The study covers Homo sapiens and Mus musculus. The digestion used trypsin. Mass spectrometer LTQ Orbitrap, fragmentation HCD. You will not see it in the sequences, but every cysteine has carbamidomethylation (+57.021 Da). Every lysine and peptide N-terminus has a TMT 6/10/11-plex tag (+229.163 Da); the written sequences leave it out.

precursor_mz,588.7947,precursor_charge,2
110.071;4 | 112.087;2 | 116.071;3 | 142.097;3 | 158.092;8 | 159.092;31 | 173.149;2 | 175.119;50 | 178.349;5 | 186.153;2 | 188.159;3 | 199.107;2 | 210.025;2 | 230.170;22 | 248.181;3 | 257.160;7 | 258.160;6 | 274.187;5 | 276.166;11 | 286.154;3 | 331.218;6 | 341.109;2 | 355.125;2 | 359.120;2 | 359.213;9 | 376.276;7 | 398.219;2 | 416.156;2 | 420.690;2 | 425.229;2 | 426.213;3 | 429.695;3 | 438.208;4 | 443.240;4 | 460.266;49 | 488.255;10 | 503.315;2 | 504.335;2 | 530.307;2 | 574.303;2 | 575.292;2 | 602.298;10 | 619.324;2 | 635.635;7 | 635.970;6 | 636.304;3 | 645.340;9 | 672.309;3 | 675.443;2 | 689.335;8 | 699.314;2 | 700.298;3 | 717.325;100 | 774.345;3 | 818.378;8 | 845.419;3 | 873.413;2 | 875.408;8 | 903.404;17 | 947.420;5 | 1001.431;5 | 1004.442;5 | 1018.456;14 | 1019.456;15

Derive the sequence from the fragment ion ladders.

The precursor is at m/z 588.7947, its charge is 2+, and its neutral mass is 1175.575 Da.

Beginning at water plus a proton (19.018), read the y ions from the C-terminus:
y1 175.119: +156.101 = R
y2 274.187: +99.068 = V
y3 460.266: +186.079 = W
y4 575.292: +115.026 = D
y5 689.335: +114.043 = N
y6 818.378: +129.043 = E
Step from the last y ion to MH+: 358.20 = E with the terminal +229.16

b ladder (N-terminus first), start = proton (1.007):
b1 359.213: +358.206 = E with the terminal +229.16
b2 488.255: +129.042 = E
b3 602.298: +114.043 = N
b4 717.325: +115.027 = D
b5 903.404: +186.079 = W
From the final b ion to the whole peptide (MH+ minus water): 255.17 = a gap consistent with R + V

The spectrum matches EENDWVR, whose calculated mass is 1175.577 Da.

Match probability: 99%
Fragment assignments: 112.09 (immonium R-NH3) | 158.09 (y1-NH3) | 159.09 (immonium W) | 175.12 (y1) | 230.17 (intact tag) | 257.16 (y2-NH3) | 258.16 (internal-WV-CO) | 274.19 (y2) | 286.15 (internal-WV) | 331.22 (a1) | 341.11 (internal-END-H2O) | 359.12 (internal-END) | 359.21 (b1) | 416.16 (internal-NDW) | 443.24 (y3-NH3) | 460.27 (y3) | 488.26 (b2) | 574.30 (a3) | 575.29 (y4) | 602.30 (b3) | 672.31 (y5-NH3) | 689.34 (y5) | 699.31 (b4-H2O) | 700.30 (b4-NH3) | 717.33 (b4) | 818.38 (y6) | 875.41 (a5) | 903.40 (b5)